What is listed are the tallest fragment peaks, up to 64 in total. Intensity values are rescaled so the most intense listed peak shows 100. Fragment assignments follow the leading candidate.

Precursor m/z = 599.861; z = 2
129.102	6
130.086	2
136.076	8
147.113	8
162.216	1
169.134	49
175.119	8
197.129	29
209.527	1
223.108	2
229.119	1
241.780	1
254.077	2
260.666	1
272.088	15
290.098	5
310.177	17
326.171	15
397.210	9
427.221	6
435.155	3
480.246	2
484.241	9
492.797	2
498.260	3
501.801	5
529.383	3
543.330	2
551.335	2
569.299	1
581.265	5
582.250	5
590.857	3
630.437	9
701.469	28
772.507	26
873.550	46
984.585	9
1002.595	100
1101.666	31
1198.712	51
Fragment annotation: 175.119 y1; 529.383 y4; 630.437 y5; 701.469 y6; 772.507 y7; 873.550 y8; 1002.595 y9; 501.801 y9++; 1101.666 y10; 551.335 y10++; 197.129 b2; 326.171 b3; 427.221 b4; 498.260 b5; 569.299 b6; 984.585 y9-H2O; 492.797 y9-H2O++; 480.246 b5-H2O; 169.134 a2; 590.857 precursor-H2O++; 1198.712 precursor; 229.119 VE internal
Peptide: PVETAATLLKR - high, 99%
Modified residues: none
Elemental formula: C53H95N15O16
Matched intensity: 81%
Cleavages seen: 8 of 10
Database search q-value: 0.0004
Measured neutral mass: 1197.707 Da
Peptide ends: one end was not made by the enzyme
Residues the ladder does not order: L8-K10

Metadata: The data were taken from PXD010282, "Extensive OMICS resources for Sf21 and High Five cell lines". The study covers Spodoptera frugiperda and Trichoplusia ni. Protein digestion was performed with trypsin. Note that fragments of known charge are reported as if singly charged.